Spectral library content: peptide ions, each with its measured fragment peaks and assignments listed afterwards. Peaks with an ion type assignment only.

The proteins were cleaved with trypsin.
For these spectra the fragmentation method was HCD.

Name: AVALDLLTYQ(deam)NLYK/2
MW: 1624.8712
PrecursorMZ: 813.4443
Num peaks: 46
129.10 22 y1-H2O
130.09 11 y1-NH3
136.08 22 imm. Y
143.12 79 a2
147.11 23 y1
157.13 26 int. AL-CO
171.11 100 b2
185.13 24 int. AL
197.13 13 int. LT-H2O
201.12 10 int. LD-CO
215.14 6 int. LT
228.13 4 int. NL
229.12 18 int. LD
242.15 98 b3
244.09 4 int. Q(deam)N
265.12 6 int. TY
284.20 4 int. VAL
300.16 54 int. ALD
310.17 19 y2
327.24 10 a4
342.20 17 int. LDL
355.24 6 b4
357.18 15 int. Q(deam)NL
399.22 11 int. VALD
407.16 12 int. YQ(deam)N
413.24 15 int. ALDL
423.26 9 y3
443.25 5 int. DLLT
452.26 4 b5-H2O
470.26 21 b5
508.20 12 int. TYQ(deam)N
520.24 7 int. YQ(deam)NL
537.30 22 y4
583.35 7 b6
649.33 5 y5-NH3
666.35 19 y5
829.41 41 y6
912.46 5 y7-H2O
930.46 77 y7
1025.52 8 y8-H2O
1043.54 63 y8
1156.62 27 y9
1253.65 5 y10-H2O
1271.65 49 y10
1384.72 13 y11
1455.77 18 y12
Assignment confidence: 95%